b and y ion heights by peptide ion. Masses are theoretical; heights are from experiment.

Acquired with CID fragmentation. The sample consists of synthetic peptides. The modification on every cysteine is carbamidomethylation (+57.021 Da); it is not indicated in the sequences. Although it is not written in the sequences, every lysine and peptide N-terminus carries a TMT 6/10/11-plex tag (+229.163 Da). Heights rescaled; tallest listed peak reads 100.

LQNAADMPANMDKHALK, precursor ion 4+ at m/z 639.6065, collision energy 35
343.254: 2 [b1]
349.232: 2 [y4^2+]
352.243: 9 [y5^3+]
376.276: 7 [y1]
471.313: 20 [b2]
472.280: 7 [y8^3+]
489.360: 11 [y2]
495.959: 1 [y9^3+]
527.860: 23 [y5^2+]
560.397: 12 [y3]
571.990: 100 [y11^3+]
585.356: 14 [b3]
610.332: 6 [y12^3+]
650.894: 5 [y7^2+]
656.393: 7 [b4]
657.690: 4 [y14^3+]
666.010: 10 [b14^3+]
689.689: 15 [b15^3+]
697.456: 3 [y4]
707.916: 12 [y8^2+]
727.430: 7 [b5]
743.434: 9 [y9^2+]
791.961: 68 [y10^2+]
842.457: 25 [b6]
857.481: 6 [y11^2+]
914.994: 9 [y12^2+]
929.981: 4 [b13^2+]
950.513: 2 [y13^2+]
973.497: 13 [b7]
1501.698: 1 [b12]

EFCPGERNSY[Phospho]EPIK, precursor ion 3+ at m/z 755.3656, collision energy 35
359.213: 3 [b1]
376.276: 11 [y1]
489.360: 1 [y2]
506.281: 2 [b2]
553.269: 9 [b7^2+]
586.413: 20 [y3]
610.290: 10 [b8^2+]
653.806: 3 [b9^2+]
658.334: 7 [y8^2+]
666.312: 8 [b3]
715.455: 7 [y4]
722.855: 100 [y9^2+]
775.321: 1 [b10^2+]
799.893: 10 [y11^2+]
820.386: 2 [b5]
839.842: 15 [b11^2+]
879.908: 1 [y12^2+]
888.369: 3 [b12^2+]
944.911: 5 [b13^2+]
949.429: 5 [b6]
953.442: 6 [y13^2+]
958.485: 2 [y5]
1045.517: 9 [y6]
1159.560: 3 [y7]

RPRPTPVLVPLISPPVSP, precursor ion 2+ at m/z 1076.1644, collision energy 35
386.271: 16 [b1]
399.224: 15 [y4]
496.277: 82 [y5]
583.309: 7 [y6]
623.403: 11 [b9^2+]
639.425: 11 [b3]
671.930: 11 [b10^2+]
728.472: 26 [b11^2+]
785.014: 34 [b12^2+]
809.477: 3 [y8]
828.530: 23 [b13^2+]
837.526: 8 [b5]
877.056: 13 [b14^2+]
906.529: 13 [y9]
925.583: 28 [b15^2+]
934.578: 3 [b6]
975.117: 43 [b16^2+]
1005.598: 66 [y10]
1018.633: 100 [b17^2+]
1033.647: 7 [b7]
1146.731: 7 [b8]
1217.750: 13 [y12]
1245.799: 28 [b9]
1455.936: 5 [b11]
1512.904: 2 [y15]
1569.020: 13 [b12]
1656.052: 10 [b13]
1669.005: 5 [y16]
1766.057: 28 [y17]

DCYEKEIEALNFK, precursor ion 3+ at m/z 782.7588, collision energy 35
345.197: 11 [b1]
376.276: 18 [y1]
505.228: 7 [b2]
523.344: 25 [y2]
577.799: 13 [b5^2+]
637.387: 50 [y3]
642.321: 92 [b6^2+]
668.291: 6 [b3]
698.863: 61 [b7^2+]
750.471: 84 [y4]
763.384: 100 [b8^2+]
775.471: 11 [y9^2+]
797.334: 15 [b4]
798.903: 60 [b9^2+]
821.508: 39 [y5]
839.993: 7 [y10^2+]
855.445: 56 [b10^2+]
912.466: 54 [b11^2+]
921.524: 9 [y11^2+]
950.551: 34 [y6]
986.000: 19 [b12^2+]
1001.540: 32 [y12^2+]
1063.635: 18 [y7]
1154.592: 2 [b5]
1192.677: 5 [y8]
1283.634: 2 [b6]
1396.718: 2 [b7]
1525.761: 2 [b8]
1596.798: 1 [b9]
1709.882: 1 [b10]

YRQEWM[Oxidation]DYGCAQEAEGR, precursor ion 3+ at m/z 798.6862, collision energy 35
403.722: 22 [b4^2+]
432.220: 22 [y4]
570.279: 11 [b6^2+]
627.792: 100 [b7^2+]
628.254: 56 [y11^2+]
677.393: 11 [b3]
689.321: 11 [y6]
709.324: 11 [b8^2+]
760.358: 22 [y7]
917.398: 11 [b12^2+]
920.389: 11 [y8]
977.411: 33 [y9]
981.919: 22 [b13^2+]
1017.438: 11 [b14^2+]
1081.959: 56 [b15^2+]
1140.474: 100 [y10]

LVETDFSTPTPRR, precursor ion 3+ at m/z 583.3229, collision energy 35
175.119: 2 [y1]
313.690: 6 [y5^2+]
343.254: 3 [b1]
364.214: 2 [y6^2+]
407.730: 2 [y7^2+]
428.273: 2 [y3]
442.323: 4 [b2]
481.264: 100 [y8^2+]
529.320: 1 [y4]
538.778: 2 [y9^2+]
571.365: 15 [b3]
626.373: 11 [y5]
653.823: 2 [y11^2+]
672.413: 3 [b4]
703.357: 4 [y12^2+]
727.421: 1 [y6]
787.440: 67 [b5]
934.508: 4 [b6]
1021.540: 2 [b7]
1122.588: 1 [b8]